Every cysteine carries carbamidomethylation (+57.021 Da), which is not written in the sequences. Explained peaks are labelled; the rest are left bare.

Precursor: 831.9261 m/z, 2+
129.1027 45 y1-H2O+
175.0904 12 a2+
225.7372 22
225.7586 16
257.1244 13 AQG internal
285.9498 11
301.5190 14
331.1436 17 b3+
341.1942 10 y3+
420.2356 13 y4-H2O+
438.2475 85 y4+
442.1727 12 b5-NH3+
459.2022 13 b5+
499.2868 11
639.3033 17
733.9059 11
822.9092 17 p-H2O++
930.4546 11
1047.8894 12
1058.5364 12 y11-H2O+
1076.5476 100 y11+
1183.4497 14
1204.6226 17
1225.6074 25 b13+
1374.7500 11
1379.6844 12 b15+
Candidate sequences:
1. MAQGAKPGEGGQLPGHK: 90%
Molecular formula: C70H115N23O22S
Calculated monoisotopic mass: 1661.8308 Da
Precursor error: +4.1 ppm
Cleavages seen: 6 of 16
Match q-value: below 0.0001
Protein match: Glutamate synthase large subunit (gltB, A0ABY6I6H1)
Protein positions: 958-974
Species: Streptomyces peucetius
Neutral mass: 1661.838 Da
Order not fixed by the main ion series: M1-Q3, G4-A5, P7-L13, H16-K17

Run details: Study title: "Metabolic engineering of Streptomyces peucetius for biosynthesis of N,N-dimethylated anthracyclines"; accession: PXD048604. Taxonomy: Streptomyces peucetius subsp. caesius. Proteins were cut into peptides with trypsin. Data were collected with HCD fragmentation on Q Exactive HF.